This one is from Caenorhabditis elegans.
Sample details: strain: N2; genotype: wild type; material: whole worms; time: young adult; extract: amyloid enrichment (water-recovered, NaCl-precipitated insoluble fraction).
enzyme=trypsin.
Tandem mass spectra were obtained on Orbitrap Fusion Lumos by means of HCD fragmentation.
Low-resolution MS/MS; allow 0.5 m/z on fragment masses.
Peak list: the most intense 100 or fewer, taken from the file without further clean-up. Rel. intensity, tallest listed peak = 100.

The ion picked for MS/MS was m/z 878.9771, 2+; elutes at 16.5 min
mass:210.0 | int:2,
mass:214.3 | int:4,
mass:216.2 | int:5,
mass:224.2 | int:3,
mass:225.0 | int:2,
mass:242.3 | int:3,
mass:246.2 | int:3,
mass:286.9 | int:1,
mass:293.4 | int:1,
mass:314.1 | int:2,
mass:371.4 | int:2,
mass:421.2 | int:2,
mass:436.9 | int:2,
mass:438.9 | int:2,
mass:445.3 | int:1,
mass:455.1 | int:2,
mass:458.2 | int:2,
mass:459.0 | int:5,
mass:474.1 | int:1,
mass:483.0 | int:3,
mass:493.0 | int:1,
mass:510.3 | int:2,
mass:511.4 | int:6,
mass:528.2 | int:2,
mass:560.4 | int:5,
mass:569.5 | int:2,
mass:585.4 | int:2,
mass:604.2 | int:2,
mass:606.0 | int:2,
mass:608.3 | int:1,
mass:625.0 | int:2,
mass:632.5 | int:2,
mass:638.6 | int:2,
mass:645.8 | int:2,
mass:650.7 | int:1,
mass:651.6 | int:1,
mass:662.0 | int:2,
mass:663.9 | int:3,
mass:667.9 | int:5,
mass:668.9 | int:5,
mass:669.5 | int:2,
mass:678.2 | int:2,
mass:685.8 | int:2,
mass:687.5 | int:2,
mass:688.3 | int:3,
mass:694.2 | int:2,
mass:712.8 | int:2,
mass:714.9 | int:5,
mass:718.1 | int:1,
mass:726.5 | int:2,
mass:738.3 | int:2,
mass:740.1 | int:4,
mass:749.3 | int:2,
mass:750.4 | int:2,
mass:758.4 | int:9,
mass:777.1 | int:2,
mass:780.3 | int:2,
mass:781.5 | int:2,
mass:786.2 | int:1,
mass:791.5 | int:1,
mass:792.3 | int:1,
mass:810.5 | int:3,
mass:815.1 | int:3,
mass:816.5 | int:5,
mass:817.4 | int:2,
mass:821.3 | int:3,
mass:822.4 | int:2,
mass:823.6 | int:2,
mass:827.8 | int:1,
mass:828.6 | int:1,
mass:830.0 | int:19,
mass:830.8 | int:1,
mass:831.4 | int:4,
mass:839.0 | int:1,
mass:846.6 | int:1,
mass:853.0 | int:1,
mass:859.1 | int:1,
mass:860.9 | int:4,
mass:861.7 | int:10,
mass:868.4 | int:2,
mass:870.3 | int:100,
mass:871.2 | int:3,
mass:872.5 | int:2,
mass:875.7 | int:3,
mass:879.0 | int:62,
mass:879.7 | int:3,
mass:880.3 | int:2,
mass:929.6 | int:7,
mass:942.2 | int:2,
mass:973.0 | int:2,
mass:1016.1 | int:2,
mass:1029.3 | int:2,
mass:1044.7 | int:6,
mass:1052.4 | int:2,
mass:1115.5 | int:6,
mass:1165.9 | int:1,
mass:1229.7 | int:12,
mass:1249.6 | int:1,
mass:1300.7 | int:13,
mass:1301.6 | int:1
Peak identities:
246.2	y2 +AR
560.4	y4 +WK
688.3	y5 +Q
816.5	y6 +Q
929.6	y7 +I
1044.7	y8 +D
1229.7	y10 +NA
1300.7	y11 +A
714.9	y12^2+ +K
758.4	y13^2+ +S
815.1	y14^2+ +L
242.3	b2 +QL
528.2	b5 +SKA
224.2	b2-H2O
510.3	b5-H2O
511.4	b5-NH3
810.5	b8-H2O
214.3	a2
870.3	p-H2O^2+
817.4	y6 isotope
1301.6	y11 isotope
Assignment: QLSKANADIQQWKAR, probability 0.99
PTMs: none
Molecular formula: C76H125N25O23
Precursor mass error: +0.9 ppm
Share of listed intensity explained: 44%
Backbone bonds with an ion: 11 of 14
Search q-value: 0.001
Taxon: Caenorhabditis elegans
Neutral mass: 1755.940 Da
Stretches of unproven order: N6-A7, W12-K13, A14-R15